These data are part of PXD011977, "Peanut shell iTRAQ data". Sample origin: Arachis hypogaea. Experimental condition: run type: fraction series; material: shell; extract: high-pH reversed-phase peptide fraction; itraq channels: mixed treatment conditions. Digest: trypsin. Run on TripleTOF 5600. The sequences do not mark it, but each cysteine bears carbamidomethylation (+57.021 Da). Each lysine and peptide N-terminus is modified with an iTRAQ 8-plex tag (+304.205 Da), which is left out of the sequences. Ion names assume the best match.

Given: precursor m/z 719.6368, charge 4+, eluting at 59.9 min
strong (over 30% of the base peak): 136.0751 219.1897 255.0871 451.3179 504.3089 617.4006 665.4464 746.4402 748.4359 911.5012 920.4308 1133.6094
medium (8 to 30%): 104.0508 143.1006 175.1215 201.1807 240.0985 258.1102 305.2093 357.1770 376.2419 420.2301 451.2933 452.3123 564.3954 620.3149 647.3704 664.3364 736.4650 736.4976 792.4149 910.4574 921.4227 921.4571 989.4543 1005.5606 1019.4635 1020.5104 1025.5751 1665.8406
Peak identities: 104.0508 [immonium M], 357.1770 [internal QEV], 451.3179 [y(1)+], 504.3089 [b(2)+], 564.3954 [y(2)+], 617.4006 [b(3)+], 665.4464 [y(3)+], 736.4976 [y(4)+], 748.4359 [b(4)+], 1133.6094 [b(7)+], 1665.8406 [b(11)+]
Best match: AQLMEQQFQQEVMMLATLK (0.99)
Error: -3.0 ppm | Intensity explained: 35% | Bond coverage: 9 of 18 | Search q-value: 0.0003 | Measured neutral mass: 2874.518 Da | Order not shown by the fragments: A1-Q2, E5-Q7, F8-E11, V12-L15